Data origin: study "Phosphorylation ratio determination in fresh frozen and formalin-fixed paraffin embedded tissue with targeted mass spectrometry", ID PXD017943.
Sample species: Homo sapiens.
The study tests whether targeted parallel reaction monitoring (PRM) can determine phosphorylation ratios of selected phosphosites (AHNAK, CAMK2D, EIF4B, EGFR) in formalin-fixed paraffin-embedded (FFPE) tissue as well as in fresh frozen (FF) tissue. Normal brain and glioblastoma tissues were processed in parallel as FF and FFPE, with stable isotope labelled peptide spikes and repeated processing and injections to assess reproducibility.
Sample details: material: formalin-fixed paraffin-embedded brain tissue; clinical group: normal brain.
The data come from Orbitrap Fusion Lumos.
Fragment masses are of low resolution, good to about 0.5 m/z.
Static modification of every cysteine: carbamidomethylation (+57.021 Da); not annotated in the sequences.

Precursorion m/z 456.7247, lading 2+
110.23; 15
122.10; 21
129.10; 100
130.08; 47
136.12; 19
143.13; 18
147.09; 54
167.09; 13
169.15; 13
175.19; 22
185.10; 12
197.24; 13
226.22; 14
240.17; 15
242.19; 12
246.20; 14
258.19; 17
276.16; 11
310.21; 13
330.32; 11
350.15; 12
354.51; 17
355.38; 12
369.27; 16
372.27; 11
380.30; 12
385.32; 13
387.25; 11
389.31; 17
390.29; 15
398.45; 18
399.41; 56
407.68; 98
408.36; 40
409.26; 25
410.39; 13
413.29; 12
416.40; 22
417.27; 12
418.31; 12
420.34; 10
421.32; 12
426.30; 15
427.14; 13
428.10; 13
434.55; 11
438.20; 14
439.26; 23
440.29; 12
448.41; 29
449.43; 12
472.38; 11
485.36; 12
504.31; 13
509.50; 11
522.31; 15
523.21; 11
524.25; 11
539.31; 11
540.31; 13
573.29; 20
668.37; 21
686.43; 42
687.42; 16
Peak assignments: 147.09 y1 +K; 276.16 y2 +E; 389.31 y3 +L; 504.31 y4 +D; 242.19 b2 +KL; 524.25 b4 +S[Phospho]D; 129.10 y1-H2O; 573.29 y5-H3PO4; 686.43 y6-H3PO4; 426.30 b4-H3PO4; 539.31 b5-H3PO4; 668.37 b6-H3PO4; 407.68 parent-H3PO4^2+; 687.42 y6-H3PO4 M+1
Peptide call: KLS[Phospho]DLEK [high, 98%]
Calculated monoisotopic mass: 911.4365 Da
Precursor error: -1.8 ppm
Intensity explained: 35%
Taxon: Homo sapiens
Observed mass: 911.435 Da